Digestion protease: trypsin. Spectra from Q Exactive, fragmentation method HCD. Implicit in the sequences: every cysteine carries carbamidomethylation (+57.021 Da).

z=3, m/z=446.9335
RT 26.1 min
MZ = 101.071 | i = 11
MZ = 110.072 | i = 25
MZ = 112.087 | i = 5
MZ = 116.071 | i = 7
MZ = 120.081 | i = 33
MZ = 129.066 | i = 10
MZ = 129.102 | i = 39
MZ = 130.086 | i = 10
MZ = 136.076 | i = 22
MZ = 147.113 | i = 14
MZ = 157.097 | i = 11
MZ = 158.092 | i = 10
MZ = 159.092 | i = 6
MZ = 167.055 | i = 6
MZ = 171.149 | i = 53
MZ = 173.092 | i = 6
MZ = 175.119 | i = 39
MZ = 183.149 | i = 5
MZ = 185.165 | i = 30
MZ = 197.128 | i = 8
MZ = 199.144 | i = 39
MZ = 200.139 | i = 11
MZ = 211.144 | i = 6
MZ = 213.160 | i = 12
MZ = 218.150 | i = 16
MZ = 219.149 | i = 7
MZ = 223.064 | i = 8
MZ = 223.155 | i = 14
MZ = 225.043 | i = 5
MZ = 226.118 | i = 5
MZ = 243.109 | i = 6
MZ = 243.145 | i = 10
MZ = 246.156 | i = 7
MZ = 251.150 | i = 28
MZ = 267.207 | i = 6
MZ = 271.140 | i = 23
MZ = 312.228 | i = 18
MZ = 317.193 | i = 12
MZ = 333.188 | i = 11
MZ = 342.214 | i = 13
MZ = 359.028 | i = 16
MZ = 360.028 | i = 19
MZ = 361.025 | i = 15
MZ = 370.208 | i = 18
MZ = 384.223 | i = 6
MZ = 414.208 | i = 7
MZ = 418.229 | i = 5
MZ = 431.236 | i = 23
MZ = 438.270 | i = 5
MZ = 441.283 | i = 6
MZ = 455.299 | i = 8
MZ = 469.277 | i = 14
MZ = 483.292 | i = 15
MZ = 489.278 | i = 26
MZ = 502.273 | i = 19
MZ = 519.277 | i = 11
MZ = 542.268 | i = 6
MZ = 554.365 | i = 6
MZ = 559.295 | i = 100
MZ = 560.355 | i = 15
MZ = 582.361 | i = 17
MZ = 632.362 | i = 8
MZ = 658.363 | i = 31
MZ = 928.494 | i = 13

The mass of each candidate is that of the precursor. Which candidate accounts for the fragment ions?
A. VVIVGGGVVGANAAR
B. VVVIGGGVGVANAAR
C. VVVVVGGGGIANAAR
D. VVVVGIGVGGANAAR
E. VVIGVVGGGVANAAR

Choose A, VVIVGGGVVGANAAR.

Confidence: high
Fragment ions:
y6	559.30
a2	171.15
y1	175.12
b2	199.14
y7	658.36
internal VGGG	271.14
y4	431.24
y5	502.27
b3	312.23
b7	582.36
y11	928.49
y3	317.19
y1-NH3	158.09
y2	246.16
y4-NH3	414.21
a7	554.37
internal GAN	243.11
y6-NH3	542.27
immonium R-NH3	112.09
Probably co-isolated: HLPVLM[Oxidation]ITAEAK, 3+, precursor 446.92. Ions: y1 147.11, y2 218.15, b2 251.15, y4 418.23, y5 519.28, b5 560.36, y6 632.36